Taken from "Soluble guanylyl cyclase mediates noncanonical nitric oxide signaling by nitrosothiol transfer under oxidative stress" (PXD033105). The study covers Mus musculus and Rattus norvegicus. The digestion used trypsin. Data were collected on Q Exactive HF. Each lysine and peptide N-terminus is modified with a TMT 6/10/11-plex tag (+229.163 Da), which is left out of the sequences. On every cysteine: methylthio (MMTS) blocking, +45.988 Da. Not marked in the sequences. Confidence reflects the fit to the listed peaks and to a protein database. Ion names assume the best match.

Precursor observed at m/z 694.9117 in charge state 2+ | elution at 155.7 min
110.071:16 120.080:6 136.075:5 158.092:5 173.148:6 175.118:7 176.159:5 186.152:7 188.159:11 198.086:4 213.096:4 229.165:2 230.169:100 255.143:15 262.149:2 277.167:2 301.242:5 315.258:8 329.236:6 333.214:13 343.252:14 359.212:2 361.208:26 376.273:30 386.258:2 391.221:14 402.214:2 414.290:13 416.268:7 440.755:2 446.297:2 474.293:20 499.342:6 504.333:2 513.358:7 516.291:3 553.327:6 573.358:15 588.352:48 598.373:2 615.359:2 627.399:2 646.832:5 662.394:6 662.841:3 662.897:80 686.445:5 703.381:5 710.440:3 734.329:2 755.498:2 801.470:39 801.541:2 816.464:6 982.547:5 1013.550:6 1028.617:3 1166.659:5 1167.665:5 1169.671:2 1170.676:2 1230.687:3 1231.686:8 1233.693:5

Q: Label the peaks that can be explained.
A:
- 230.169: intact tag
- 588.352: y(3)
- 801.470: b(5)
- 376.273: y(1)
- 361.208: b(1)
- 474.293: b(2)
- 573.358: b(3)
- 333.214: a(1)
- 1013.550: b(7)
- 816.464: y(5)
- 686.445: b(4)
- 703.381: y(4)
- 1028.617: y(7)
- 446.297: a(2)

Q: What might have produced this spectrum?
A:
1. MLVIDPDK: confident, 99%

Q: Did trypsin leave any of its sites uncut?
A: No.